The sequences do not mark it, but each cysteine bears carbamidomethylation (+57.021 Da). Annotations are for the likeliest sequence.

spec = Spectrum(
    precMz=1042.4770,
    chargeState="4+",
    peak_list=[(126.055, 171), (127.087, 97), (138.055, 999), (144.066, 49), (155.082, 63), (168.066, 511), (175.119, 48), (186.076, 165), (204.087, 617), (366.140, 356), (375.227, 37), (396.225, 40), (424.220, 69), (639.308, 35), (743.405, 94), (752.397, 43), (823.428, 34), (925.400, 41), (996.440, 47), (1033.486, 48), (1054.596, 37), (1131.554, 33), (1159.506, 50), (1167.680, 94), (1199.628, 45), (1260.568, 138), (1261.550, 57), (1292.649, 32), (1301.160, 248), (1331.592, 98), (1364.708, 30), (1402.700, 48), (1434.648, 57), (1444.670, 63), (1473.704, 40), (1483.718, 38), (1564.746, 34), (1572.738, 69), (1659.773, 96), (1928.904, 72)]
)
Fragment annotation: none
Best hit: no reliable match

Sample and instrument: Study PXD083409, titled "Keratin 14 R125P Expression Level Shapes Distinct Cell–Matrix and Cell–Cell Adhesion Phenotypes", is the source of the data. The sample derives from Homo sapiens. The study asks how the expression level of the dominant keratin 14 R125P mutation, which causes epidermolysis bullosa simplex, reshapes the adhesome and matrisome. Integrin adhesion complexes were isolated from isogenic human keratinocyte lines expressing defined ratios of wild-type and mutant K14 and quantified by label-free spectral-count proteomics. Protein digestion was performed with trypsin. The experiment used Q Exactive HF as its mass spectrometer.